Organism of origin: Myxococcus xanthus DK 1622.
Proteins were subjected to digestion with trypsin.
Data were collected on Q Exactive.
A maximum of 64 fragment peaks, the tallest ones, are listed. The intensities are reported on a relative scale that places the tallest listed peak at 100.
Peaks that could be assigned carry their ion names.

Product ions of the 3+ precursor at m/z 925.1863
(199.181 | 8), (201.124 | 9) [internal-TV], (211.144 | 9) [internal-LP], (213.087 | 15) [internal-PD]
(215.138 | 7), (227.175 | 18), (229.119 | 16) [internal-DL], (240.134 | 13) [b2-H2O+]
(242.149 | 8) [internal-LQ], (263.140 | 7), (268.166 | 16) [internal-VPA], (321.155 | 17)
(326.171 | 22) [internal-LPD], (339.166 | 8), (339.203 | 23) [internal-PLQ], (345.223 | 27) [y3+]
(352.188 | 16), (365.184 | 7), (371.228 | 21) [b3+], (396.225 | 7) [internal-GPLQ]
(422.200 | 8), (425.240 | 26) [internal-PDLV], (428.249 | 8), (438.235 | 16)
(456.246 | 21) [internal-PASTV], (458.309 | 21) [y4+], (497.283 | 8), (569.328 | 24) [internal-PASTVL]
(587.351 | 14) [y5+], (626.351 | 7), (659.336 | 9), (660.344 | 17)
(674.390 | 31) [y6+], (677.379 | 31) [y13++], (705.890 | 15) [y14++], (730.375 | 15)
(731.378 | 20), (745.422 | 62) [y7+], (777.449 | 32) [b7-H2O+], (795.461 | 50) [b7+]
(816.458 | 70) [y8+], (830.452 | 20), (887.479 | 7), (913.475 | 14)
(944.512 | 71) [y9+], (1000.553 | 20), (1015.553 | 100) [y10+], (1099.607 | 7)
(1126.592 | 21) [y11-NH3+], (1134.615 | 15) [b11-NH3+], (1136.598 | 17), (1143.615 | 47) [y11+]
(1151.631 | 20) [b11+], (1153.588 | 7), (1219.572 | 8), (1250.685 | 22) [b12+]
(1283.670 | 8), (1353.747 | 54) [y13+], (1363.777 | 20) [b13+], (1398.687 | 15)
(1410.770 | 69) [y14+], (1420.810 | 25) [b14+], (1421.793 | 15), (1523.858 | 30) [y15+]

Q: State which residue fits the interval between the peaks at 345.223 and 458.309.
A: The separation is 113.086, consistent with leucine or isoleucine (L/I) at residue mass 113.084.

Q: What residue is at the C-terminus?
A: Arginine, written R.

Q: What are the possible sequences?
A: EKLPDLVPASTVLGPLQAQAASELGLR (prob. 0.99)